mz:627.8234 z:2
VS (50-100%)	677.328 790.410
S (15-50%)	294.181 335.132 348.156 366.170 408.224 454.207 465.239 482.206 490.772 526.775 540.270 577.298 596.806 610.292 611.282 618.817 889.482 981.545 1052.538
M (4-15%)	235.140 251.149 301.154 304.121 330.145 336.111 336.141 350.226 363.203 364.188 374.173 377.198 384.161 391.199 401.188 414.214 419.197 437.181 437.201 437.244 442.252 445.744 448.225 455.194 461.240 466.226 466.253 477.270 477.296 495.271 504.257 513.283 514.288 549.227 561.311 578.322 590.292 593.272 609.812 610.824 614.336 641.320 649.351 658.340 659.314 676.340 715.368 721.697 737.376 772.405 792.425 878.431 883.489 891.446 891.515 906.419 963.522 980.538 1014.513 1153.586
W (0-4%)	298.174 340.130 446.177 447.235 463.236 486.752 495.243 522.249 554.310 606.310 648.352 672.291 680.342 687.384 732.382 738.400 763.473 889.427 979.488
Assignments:
mz,ion
377.198,y3 +TEK
540.270,y4 +Y
677.328,y5 +H
790.410,y6 +L
889.482,y7 +V
1052.538,y8 +Y
526.775,y8^2
1153.586,y9 +T
577.298,y9^2
366.170,b3 +TTY
465.239,b4 +V
578.322,b5 +L
715.368,b6 +H
878.431,b7 +Y
979.488,b8 +T
522.249,y4-18
659.314,y5-18
772.405,y6-18
348.156,b3-18
687.384,a6
618.817,precursor-18^2
251.149,int. LH
364.188,int. TYV
414.214,int. LHY
477.270,int. TYVL
513.283,int. YVLH
Putative peptide: TTYVLHYTEK 99%
Mods: none
Chemical formula: C58H87N13O18
Calculated monoisotopic mass: 1253.6292 Da
Observed mass: 1253.632 Da
Order taken from the database: E9-K10

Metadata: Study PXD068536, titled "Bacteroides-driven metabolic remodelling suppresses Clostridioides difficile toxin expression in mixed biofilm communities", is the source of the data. Sample species: Phocaeicola dorei CL02T00C15. Experimental condition: strain: CL02T00C15; medium: SAB+ broth. The proteins had been digested by trypsin. Which instrument? timsTOF Pro.